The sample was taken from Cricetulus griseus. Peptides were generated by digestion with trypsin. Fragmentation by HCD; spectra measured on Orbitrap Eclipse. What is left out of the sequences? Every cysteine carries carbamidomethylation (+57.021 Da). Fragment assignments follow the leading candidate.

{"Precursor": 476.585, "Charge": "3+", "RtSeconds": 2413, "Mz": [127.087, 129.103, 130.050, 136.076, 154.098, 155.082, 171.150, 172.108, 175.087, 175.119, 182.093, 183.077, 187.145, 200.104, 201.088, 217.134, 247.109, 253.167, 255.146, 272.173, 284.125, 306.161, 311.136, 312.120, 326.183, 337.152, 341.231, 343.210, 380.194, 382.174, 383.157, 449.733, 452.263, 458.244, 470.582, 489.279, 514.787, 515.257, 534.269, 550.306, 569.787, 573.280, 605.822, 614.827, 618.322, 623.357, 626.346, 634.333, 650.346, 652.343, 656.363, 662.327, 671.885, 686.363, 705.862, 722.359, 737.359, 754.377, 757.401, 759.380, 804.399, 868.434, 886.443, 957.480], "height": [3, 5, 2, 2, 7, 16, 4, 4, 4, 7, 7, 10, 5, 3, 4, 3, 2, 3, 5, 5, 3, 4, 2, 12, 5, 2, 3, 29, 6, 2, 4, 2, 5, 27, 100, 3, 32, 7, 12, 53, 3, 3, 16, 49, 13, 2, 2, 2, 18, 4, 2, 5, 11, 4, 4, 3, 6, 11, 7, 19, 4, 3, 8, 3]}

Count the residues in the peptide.
Residue count: 13.

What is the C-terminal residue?
Arginine, R.

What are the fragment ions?
y1 = 175.12, y2 = 272.17, y3 = 343.21, y3++ = 172.11, y5 = 515.26, y6 = 662.33, y7 = 759.38, y7++ = 380.19, y9++ = 514.79, y10++ = 550.31, y11++ = 614.83, y12++ = 650.35, b2 = 200.10, y2-NH3 = 255.15, y3-NH3 = 326.18, y8-NH3++ = 449.73, y11-H2O++ = 605.82, b2-H2O = 182.09, b2-NH3 = 183.08, b3-H2O = 311.14, b3-NH3 = 312.12, b4-H2O = 382.17, b4-NH3 = 383.16, b6-NH3 = 652.34, b10-H2O++ = 534.27, b11-H2O++ = 569.79, parent-H2O+++ = 470.58, int(AE) = 201.09, int(DAP) = 284.13, int(ALR) = 341.23

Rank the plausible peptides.
QAEALRPFGDAPR - secure

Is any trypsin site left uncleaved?
Zero missed sites.